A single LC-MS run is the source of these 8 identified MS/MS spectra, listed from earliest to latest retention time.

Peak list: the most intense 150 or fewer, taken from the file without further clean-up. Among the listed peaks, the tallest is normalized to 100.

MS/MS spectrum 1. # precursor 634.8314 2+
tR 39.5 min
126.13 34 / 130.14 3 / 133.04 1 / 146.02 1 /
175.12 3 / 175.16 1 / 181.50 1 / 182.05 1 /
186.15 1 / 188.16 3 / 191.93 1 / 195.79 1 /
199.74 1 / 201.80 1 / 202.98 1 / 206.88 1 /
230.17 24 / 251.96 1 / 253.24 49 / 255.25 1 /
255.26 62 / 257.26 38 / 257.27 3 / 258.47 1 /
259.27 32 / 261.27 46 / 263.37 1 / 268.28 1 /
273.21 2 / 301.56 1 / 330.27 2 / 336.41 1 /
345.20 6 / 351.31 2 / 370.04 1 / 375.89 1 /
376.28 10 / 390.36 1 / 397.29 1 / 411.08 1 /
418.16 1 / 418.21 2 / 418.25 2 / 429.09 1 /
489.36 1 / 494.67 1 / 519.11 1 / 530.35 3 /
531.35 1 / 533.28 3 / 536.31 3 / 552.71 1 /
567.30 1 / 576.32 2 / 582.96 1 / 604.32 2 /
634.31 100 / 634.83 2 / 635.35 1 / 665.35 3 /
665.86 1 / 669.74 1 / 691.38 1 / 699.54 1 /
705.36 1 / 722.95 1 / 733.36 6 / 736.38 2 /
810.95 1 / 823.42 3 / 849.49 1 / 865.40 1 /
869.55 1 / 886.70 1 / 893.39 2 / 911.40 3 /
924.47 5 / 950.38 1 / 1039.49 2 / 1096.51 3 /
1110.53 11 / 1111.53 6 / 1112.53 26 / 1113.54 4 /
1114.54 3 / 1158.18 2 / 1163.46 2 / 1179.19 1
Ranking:
1. [+229.1629]-DTSAEC[+57.0215]K[+229.1629] [good, 90%]
Share of listed intensity explained: 20%
What each peak is:
126.13: tag reporter
130.14: tag reporter
133.04: C(cam) immonium
230.17: tag ion
345.20: b1
376.28: y1
418.25: a2
533.28: b3
536.31: y2
576.32: a4
604.32: b4
634.83: precursor^2
665.35: y3
705.36: a5
733.36: b5
736.38: y4
823.42: y5
865.40: a6
893.39: b6
924.47: y6

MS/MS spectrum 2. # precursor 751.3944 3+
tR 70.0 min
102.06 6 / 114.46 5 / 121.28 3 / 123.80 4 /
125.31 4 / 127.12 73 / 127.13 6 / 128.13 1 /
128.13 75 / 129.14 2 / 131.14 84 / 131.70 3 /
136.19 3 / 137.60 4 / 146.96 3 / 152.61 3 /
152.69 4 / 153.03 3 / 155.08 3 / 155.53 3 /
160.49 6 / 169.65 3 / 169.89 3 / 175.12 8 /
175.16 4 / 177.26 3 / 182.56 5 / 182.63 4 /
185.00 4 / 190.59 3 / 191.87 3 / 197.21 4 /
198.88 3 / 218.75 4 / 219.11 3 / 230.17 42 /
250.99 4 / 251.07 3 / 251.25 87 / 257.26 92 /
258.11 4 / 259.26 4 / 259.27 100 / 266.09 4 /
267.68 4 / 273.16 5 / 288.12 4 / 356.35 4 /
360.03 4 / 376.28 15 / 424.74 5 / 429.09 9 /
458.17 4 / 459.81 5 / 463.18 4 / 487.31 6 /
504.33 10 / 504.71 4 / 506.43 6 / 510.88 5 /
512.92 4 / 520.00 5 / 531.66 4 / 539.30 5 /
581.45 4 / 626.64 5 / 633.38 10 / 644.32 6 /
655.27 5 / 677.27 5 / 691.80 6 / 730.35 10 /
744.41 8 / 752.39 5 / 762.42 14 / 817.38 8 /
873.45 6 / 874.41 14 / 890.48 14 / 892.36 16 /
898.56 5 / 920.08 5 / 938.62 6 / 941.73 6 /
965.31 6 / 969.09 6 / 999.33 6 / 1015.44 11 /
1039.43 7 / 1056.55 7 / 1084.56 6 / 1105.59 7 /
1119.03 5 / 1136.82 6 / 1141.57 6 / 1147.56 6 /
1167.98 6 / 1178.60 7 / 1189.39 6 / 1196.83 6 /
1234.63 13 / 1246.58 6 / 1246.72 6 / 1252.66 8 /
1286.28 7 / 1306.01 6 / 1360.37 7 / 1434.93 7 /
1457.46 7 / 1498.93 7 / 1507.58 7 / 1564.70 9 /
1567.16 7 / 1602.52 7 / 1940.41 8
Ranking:
1. [+229.1629]-EK[+229.1629]EEMEQQEEQK[+229.1629] [good, 90%]
Share of listed intensity explained: 34%
What each peak is:
102.06: E immonium
127.12: tag reporter
127.13: tag reporter
128.13: tag reporter
128.13: tag reporter
129.14: tag reporter
131.14: tag reporter
230.17: tag ion
376.28: y1
487.31: y2-17
504.33: y2
633.38: y3
744.41: y4-18
762.42: y4
873.45: y5-17
890.48: y5
1105.59: b5
1147.56: y7
1234.63: b6

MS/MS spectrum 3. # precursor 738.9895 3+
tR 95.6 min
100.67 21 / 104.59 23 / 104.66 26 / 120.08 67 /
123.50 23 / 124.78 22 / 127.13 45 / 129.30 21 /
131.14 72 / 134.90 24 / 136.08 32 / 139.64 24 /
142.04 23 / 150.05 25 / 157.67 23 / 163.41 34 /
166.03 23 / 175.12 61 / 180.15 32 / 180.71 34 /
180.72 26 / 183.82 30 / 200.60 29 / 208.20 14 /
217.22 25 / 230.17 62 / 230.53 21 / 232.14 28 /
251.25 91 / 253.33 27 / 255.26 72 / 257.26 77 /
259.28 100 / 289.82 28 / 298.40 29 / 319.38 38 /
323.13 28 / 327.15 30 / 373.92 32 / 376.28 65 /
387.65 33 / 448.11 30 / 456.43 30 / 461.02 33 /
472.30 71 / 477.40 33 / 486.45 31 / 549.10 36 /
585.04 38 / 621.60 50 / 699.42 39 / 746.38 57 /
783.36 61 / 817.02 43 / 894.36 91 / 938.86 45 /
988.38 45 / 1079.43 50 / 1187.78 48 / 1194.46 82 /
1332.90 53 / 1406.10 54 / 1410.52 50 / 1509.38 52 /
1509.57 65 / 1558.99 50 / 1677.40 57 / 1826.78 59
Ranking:
1. [+229.1629]-IEC[+57.0215]NQFDGQC[+57.0215]DC[+57.0215]VQGR [good, 90%]
Share of listed intensity explained: 24%
What each peak is:
120.08: F immonium
127.13: tag reporter
131.14: tag reporter
175.12: y1
230.17: tag ion
232.14: y2
472.30: b2
746.38: b4
894.36: y7
1079.43: y9
1194.46: y10

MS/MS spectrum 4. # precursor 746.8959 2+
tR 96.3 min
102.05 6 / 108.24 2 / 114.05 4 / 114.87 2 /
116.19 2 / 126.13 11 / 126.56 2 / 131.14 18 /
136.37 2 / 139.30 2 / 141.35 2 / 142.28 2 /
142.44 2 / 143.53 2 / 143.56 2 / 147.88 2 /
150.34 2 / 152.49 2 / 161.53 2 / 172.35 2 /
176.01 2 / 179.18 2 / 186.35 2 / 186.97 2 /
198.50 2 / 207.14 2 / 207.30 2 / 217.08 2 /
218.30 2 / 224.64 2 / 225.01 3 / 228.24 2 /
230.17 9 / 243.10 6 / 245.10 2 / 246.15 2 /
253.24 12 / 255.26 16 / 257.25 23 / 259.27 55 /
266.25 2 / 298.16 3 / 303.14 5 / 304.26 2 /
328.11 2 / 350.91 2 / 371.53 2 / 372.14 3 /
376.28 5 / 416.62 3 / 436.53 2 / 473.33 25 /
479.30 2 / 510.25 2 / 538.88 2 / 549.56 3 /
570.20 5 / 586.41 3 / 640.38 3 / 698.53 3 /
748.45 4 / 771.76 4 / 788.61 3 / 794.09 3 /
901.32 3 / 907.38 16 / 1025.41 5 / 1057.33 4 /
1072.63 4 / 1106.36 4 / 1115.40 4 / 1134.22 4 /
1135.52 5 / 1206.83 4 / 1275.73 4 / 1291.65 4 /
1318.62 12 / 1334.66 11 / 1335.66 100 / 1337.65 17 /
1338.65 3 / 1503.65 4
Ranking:
1. [+42.0106]-AEESEYRIPK[+229.1629] [good, 90%]
Share of listed intensity explained: 21%
What each peak is:
102.05: E immonium
114.05: b1
126.13: tag reporter
131.14: tag reporter
230.17: tag ion
243.10: b2
372.14: b3
376.28: y1
473.33: y2
570.20: b5-18
586.41: y3
907.38: b7

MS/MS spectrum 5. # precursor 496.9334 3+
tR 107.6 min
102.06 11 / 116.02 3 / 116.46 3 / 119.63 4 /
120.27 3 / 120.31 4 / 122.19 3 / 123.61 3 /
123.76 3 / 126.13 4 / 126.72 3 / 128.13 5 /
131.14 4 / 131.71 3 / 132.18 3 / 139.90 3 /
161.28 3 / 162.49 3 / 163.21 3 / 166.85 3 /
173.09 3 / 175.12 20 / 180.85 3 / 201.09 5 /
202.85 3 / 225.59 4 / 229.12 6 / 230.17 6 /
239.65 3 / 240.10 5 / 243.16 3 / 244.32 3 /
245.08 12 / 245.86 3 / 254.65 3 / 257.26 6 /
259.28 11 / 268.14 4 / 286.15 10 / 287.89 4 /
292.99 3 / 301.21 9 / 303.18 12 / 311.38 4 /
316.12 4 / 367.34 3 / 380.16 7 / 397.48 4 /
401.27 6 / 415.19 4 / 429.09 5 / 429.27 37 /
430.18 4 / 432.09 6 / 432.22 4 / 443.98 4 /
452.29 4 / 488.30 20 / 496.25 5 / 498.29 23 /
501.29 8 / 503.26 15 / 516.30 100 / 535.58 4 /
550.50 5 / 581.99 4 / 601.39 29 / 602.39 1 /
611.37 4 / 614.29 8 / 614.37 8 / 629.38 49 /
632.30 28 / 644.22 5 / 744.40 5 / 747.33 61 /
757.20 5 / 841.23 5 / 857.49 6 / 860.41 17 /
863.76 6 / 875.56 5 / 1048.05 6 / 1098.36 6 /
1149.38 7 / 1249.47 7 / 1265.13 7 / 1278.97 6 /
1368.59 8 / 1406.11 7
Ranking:
1. [+229.1629]-AQSLIDEAEQR [firm, 99%]
Share of listed intensity explained: 63%
What each peak is:
102.06: E immonium
126.13: tag reporter
128.13: tag reporter
131.14: tag reporter
173.09: int EA-28
175.12: y1
201.09: int EA
229.12: int ID
230.17: tag ion
245.08: int DE
286.15: y2-17
301.21: b1
303.18: y2
316.12: int DEA
401.27: a2
415.19: y3-17
429.27: b2
432.22: y3
488.30: a3
503.26: y4
516.30: b3
601.39: a4
602.39: a4 M+1
611.37: b4-18
614.29: y5-18
629.38: b4
632.30: y5
747.33: y6
857.49: b6
860.41: y7

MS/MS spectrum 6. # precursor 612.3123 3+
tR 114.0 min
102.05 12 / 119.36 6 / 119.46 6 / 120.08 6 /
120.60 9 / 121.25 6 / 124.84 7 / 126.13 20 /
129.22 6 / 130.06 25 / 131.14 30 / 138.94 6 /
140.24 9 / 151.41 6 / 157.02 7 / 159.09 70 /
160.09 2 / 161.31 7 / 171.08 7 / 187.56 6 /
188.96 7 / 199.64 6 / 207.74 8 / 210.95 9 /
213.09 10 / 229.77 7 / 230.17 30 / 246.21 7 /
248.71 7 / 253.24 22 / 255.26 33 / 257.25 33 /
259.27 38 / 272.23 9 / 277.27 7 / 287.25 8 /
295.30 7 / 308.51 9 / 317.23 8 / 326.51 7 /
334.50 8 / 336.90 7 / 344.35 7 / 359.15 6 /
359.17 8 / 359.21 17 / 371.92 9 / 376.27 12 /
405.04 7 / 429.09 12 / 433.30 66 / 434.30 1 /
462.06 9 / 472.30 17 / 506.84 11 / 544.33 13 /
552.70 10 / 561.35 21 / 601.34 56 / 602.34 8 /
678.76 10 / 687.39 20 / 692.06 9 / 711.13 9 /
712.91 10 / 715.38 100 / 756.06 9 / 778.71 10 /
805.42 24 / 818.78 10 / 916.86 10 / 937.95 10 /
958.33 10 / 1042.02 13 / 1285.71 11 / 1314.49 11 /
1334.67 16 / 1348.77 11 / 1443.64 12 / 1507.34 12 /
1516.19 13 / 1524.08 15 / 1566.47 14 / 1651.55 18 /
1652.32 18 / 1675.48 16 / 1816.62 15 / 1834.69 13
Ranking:
1. [+229.1629]-ELENWEDEQGK[+229.1629] [firm, 99%]
Share of listed intensity explained: 41%
What each peak is:
102.05: E immonium
126.13: tag reporter
131.14: tag reporter
159.09: W immonium
160.09: W immonium M+1
230.17: tag ion
359.21: b1
376.27: y1
433.30: y2
434.30: y2 M+1
472.30: b2
544.33: y3-17
561.35: y3
601.34: b3
602.34: b3 M+1
687.39: a4
715.38: b4
805.42: y5

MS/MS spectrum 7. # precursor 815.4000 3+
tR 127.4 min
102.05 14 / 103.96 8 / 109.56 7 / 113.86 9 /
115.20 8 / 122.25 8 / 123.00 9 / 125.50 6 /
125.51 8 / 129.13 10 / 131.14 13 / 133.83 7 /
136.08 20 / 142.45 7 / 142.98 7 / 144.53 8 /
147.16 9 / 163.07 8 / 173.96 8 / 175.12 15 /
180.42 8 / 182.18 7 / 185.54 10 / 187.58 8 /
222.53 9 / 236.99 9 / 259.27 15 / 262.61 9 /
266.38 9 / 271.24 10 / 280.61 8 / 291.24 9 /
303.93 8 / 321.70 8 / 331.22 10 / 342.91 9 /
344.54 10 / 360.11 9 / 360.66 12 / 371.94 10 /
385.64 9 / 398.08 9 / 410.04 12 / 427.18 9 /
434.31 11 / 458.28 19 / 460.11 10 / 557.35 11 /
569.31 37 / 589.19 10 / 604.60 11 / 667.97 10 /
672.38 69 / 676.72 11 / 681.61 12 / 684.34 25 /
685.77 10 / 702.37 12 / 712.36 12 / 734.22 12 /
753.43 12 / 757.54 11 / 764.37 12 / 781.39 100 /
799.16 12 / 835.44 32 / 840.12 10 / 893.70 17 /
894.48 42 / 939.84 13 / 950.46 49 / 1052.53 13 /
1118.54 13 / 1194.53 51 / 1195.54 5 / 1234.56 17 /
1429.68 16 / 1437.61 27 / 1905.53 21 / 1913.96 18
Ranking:
1. [+229.1629]-EVVDYDEDENILPDGTVHR [firm, 99%]
Share of listed intensity explained: 48%
What each peak is:
102.05: E immonium
129.13: tag reporter
131.14: tag reporter
136.08: Y immonium
175.12: y1
331.22: a1
360.11: int DED
458.28: b2
557.35: b3
569.31: y5
672.38: b4
684.34: y6
764.37: y7-17
781.39: y7
835.44: b5
894.48: y8
950.46: b6
1194.53: b8
1195.54: b8 M+1
1437.61: b10

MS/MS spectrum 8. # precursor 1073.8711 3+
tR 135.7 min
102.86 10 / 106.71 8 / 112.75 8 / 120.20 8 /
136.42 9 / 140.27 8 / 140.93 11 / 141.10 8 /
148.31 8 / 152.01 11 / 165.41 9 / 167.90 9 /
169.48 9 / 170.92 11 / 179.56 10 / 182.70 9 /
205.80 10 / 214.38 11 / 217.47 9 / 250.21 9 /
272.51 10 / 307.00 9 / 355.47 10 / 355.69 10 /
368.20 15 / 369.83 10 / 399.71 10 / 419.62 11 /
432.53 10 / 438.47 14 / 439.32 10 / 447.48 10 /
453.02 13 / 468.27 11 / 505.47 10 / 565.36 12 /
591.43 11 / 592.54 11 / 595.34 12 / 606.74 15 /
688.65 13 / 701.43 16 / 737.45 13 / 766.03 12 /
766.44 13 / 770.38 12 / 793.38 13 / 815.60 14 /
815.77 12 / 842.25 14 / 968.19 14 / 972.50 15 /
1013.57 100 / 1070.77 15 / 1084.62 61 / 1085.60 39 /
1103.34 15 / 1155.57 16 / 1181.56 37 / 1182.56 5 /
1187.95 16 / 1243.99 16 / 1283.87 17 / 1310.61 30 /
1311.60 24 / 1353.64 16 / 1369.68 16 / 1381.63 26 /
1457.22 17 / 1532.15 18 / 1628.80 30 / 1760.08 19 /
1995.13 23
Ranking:
1. [+229.1629]-DHLGIDGEDEAPISEDNVAPSQATIIQR [good, 90%]
Share of listed intensity explained: 31%
What each peak is:
595.34: b3
701.43: y6
1013.57: y9
1084.62: y10
1181.56: b9
1182.56: b9 M+1
1310.61: b10
1353.64: a11
1369.68: y26^2
1381.63: b11
1628.80: y15

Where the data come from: The sample was obtained from Mytilus galloprovincialis. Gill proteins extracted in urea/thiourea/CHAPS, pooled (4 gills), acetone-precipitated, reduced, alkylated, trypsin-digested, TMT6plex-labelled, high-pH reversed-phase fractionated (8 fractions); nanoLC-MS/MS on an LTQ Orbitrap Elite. Recorded for this sample: run type: fraction series; material: gills; mixed conditions: control, solvent control (acetone) and TDCPP 10 µg/L at 7 and 28 days; extract: high pH reversed-phase peptide fraction; fraction: fraction 1. Peptides were produced with trypsin as the protease. Instrument for these spectra: LTQ Orbitrap Elite.